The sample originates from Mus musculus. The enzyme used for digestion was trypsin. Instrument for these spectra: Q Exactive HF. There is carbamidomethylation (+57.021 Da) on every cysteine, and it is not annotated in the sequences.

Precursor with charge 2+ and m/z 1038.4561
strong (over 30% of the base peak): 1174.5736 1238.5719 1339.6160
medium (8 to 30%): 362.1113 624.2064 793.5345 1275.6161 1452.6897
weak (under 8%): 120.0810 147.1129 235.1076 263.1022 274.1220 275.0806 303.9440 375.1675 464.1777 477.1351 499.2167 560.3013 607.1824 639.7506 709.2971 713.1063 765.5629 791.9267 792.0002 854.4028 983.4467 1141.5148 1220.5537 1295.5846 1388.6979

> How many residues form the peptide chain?
Residue count: 18.

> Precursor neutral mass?
With 1.00728 as the proton mass, (m/z − 1.00728) × 2 = 2074.898 Da.

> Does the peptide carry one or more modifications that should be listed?
Yes, it carries oxidation on M13.

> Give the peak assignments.
mz,ion
147.1129,y1
560.3013,y5
854.4028,y7
983.4467,y8
1141.5148,y10
1238.5719,y11
1339.6160,y12
1452.6897,y13
263.1022,b2
464.1777,b4
624.2064,b5
1174.5736,y11-64
1220.5537,y11-18
1275.6161,y12-64
1388.6979,y13-64
607.1824,b5-17
235.1076,a2
274.1220,CI internal
275.0806,NC internal
362.1113,SNC internal
375.1675,CIT internal
477.1351,DSNC internal
120.0810,Imm-F

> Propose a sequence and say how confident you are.
FDSNCITPGTEFM(+15.99)DNLAK
How sure: 99%